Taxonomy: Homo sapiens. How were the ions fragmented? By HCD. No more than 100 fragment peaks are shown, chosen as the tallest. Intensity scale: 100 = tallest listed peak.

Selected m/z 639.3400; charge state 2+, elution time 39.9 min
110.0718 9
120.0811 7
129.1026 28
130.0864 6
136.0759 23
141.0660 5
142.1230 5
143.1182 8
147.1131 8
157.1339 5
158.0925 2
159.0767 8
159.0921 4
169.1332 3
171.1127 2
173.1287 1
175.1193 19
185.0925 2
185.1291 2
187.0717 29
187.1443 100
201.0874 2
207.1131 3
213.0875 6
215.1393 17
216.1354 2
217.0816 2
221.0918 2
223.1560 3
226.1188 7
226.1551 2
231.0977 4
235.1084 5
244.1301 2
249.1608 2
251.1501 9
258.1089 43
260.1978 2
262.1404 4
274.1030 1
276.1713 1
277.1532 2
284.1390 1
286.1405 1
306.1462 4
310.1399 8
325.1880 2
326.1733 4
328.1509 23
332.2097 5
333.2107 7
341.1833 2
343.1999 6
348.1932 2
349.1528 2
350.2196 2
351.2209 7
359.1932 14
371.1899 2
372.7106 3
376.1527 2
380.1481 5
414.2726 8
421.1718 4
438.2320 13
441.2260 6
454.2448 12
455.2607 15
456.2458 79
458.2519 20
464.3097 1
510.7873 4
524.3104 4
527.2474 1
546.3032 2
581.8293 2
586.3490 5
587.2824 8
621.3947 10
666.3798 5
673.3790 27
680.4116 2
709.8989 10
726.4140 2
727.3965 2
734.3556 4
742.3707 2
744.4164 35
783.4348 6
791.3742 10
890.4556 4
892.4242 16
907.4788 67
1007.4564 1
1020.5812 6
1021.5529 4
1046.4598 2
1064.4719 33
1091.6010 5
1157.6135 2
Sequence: GEAIYASKPWR (very likely, 90%)
Mods: none
Monoisotopic mass: 1276.6564 Da
Intensity explained: 36%
Taxon: Homo sapiens
Stretches of unproven order: G1-E2, P9-W10
Fragment assignments: 175.1193 y1 | 458.2519 y3 | 586.3490 y4 | 673.3790 y5 | 744.4164 y6 | 372.7106 y6(2+) | 907.4788 y7 | 454.2448 y7(2+) | 510.7873 y8(2+) | 1091.6010 y9 | 546.3032 y9(2+) | 187.0717 b2 | 258.1089 b3 | 371.1899 b4 | 158.0925 y1-17 | 441.2260 y3-17 | 727.3965 y6-17 | 890.4556 y7-17 | 587.2824 b6-18 | 159.0767 a2 | 343.1999 a4 | 348.1932 internal AIY | 136.0759 imm. Y | 159.0921 imm. W